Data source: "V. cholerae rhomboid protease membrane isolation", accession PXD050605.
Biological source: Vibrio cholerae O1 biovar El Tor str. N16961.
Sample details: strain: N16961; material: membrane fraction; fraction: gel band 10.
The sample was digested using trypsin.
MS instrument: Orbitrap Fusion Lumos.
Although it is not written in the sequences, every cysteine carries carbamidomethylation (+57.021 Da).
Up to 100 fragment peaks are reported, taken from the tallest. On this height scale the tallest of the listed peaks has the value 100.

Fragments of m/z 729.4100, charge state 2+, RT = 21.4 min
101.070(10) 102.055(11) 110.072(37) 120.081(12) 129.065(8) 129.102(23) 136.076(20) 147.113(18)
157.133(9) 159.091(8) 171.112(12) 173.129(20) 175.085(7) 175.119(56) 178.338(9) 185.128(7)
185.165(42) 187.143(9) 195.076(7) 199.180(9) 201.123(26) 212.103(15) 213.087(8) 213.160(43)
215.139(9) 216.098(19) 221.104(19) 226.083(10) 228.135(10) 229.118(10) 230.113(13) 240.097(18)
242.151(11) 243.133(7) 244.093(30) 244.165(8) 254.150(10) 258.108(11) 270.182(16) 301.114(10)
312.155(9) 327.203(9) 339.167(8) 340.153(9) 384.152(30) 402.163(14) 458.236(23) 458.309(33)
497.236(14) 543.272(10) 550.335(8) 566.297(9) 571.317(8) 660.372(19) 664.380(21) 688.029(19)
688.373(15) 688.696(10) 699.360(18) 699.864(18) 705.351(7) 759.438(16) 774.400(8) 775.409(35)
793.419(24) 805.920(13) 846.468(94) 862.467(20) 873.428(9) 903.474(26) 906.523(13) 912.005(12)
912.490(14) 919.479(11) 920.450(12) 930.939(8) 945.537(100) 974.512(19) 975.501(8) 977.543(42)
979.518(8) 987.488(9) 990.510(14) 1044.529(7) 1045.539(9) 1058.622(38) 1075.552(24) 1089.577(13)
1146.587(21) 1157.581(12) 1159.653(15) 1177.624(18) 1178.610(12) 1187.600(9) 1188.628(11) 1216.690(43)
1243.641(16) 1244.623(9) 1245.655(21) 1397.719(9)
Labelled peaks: y1 +R 175.119, y4 +PAD 458.236, y5 +L 571.317, y7 +GF 775.409, y8 +Q 903.474, y9 +A 974.512, y10 +T 1075.552, y11 +A 1146.587, y12 +V 1245.655, b2 +IV 213.160, a2 185.165, imm Q 101.070, imm F 120.081
Top hit: IVVATAQGFLPADR
Chance of being right: 99%
PTMs: none
Precursor error: +1.1 ppm
Backbone bonds with an ion: 9 of 13
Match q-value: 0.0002
Taxon: Vibrio cholerae
Order not fixed by the main ion series: I1-V2, G8-F9, P11-D13
Looks chimeric with: NEGTIVSVSDGIIR, charge 2, m/z 730.39; its peaks: b2 244.093, b3 301.114, b4 402.163, y4 458.309, y7 759.438, y8 846.468, y9 945.537, y10 1058.622, y12 1216.690